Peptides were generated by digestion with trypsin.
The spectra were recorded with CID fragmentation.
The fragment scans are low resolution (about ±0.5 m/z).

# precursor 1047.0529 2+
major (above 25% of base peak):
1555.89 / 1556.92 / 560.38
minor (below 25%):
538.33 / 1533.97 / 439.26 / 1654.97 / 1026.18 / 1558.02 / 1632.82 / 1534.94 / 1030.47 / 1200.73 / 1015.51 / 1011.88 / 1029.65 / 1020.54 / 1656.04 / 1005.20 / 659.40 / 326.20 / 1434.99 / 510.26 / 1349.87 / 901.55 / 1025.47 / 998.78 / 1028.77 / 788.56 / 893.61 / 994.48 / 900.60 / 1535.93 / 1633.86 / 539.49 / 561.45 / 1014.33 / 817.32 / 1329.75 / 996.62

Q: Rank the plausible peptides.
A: PVEIVPEEGIEIEVPSQTK, probability 99%

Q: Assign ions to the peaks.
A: 560.38 y5; 659.40 y6; 788.56 y7; 901.55 y8; 1030.47 y9; 1200.73 y11; 1329.75 y12; 1555.89 y14; 1654.97 y15; 998.78 y18 2+; 326.20 b3; 439.26 b4; 538.33 b5; 893.61 b8; 1434.99 b13; 1533.97 b14; 510.26 a5; 539.49 b5 isotope; 561.45 y5 isotope; 1534.94 b14 isotope; 1556.92 y14 isotope; 1656.04 y15 isotope

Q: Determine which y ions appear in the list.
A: y5, y6, y7, y8, y9, y11, y12, y14, y15 and y18.

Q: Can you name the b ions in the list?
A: b3, b4, b5, b8, b13 and b14.

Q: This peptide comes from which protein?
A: Large ribosomal subunit protein uL6 (rplF, P46898), residues 113 to 131.